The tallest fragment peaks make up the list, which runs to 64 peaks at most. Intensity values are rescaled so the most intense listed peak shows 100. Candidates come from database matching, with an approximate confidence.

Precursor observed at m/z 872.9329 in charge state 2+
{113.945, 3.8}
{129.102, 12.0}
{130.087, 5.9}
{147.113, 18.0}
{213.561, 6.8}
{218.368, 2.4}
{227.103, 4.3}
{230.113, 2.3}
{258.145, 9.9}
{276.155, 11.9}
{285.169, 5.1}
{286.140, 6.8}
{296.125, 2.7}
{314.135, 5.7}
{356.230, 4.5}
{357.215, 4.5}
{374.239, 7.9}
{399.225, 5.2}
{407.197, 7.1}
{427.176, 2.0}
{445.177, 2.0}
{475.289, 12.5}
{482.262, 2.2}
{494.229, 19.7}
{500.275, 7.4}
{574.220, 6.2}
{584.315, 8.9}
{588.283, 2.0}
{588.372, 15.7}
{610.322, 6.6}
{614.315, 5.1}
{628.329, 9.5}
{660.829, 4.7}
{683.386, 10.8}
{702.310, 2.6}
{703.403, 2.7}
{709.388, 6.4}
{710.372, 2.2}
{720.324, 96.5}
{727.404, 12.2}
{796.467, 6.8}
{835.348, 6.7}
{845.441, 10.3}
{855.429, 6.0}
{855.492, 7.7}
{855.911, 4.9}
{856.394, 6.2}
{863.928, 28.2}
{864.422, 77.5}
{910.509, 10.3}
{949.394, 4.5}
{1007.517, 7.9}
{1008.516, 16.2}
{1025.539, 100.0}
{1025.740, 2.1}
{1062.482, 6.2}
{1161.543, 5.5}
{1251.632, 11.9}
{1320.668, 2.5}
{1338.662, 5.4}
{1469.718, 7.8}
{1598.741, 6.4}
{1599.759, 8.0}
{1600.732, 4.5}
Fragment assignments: 147.113 -> y1 | 276.155 -> y2 | 407.197 -> y3 | 494.229 -> y4 | 720.324 -> y6 | 835.348 -> y7 | 949.394 -> y8 | 1062.482 -> y9 | 1161.543 -> y10 | 285.169 -> b2 | 584.315 -> b5 | 683.386 -> b6 | 796.467 -> b7 | 910.509 -> b8 | 1025.539 -> b9 | 1251.632 -> b11 | 1338.662 -> b12 | 1469.718 -> b13 | 1598.741 -> b14 | 129.102 -> y1-H2O | 130.087 -> y1-NH3 | 258.145 -> y2-H2O | 702.310 -> y6-H2O | 1599.759 -> y14-NH3 | 1007.517 -> b9-H2O | 1008.516 -> b9-NH3 | 1320.668 -> b12-H2O | 660.829 -> b12-H2O++ | 863.928 -> parent-H2O++ | 864.422 -> parent-NH3++ | 227.103 -> internal PE | 296.125 -> internal PES-H2O | 314.135 -> internal PES | 399.225 -> internal VAEV | 445.177 -> internal PESM | 574.220 -> internal PESME
Putative IDs:
- QRVAEVLNDPESMEK (almost certain)
Theoretical neutral mass: 1743.8461 Da
From protein: Kinesin light chain 1 (Klc1, O88447)
Protein positions: 503-517
Protein's organism: Mus musculus
Neutral mass: 1743.851 Da
Order not fixed by the main ion series: Q1-R2, V3-E5, P10-E11

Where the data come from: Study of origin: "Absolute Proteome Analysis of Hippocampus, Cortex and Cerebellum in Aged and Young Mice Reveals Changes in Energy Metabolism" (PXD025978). Species: Mus musculus. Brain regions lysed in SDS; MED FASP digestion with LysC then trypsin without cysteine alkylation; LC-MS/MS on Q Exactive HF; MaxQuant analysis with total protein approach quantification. The digest was prepared with trypsin. How were the spectra acquired? On Q Exactive HF, using HCD.